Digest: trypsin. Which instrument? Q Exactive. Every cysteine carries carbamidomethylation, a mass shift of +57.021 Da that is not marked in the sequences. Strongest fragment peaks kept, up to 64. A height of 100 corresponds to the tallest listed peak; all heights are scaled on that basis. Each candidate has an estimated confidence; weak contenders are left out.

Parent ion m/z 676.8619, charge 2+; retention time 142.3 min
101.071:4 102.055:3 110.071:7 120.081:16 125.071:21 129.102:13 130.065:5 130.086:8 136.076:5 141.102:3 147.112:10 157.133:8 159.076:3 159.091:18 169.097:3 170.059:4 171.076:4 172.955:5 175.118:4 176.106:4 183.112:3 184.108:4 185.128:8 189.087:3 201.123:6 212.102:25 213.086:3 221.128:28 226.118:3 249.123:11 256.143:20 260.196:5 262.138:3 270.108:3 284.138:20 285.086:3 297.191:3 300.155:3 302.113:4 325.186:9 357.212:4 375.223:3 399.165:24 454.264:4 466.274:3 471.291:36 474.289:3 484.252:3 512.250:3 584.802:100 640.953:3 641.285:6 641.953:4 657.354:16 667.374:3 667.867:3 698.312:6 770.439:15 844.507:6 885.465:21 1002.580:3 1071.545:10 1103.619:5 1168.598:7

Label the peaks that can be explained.
y1 +K = 147.112, y2 +L = 260.196, y4 +PN = 471.291, y6 +GE = 657.354, y7 +I = 770.439, y8 +D = 885.465, y9 +W = 1071.545, y10 +P = 1168.598, y10++ = 584.802, b2 +LA = 185.128, y1-H2O = 129.102, y1-NH3 = 130.086, y3-NH3 = 357.212, y4-NH3 = 454.264, a2 = 157.133, int. AP-CO = 141.102, int. AP = 169.097, int. PN-CO = 184.108, int. PN = 212.102, int. PW-CO = 256.143, int. PW = 284.138, int. IGE = 300.155, int. WD = 302.113, int. PNL = 325.186, int. PWD = 399.165, int. PWDI = 512.250, int. PWDIGE = 698.312, imm(E) = 102.055, imm(W) = 159.091

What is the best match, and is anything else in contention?
1. LAPWDIGEPNLK, secure

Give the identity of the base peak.
At m/z 584.802: y10++, corresponding to the last 10 residues (PWDIGEPNLK), charge 2+.

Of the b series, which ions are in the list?
b2.

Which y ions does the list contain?
y1, y2, y4, y6, y7, y8, y9 and y10.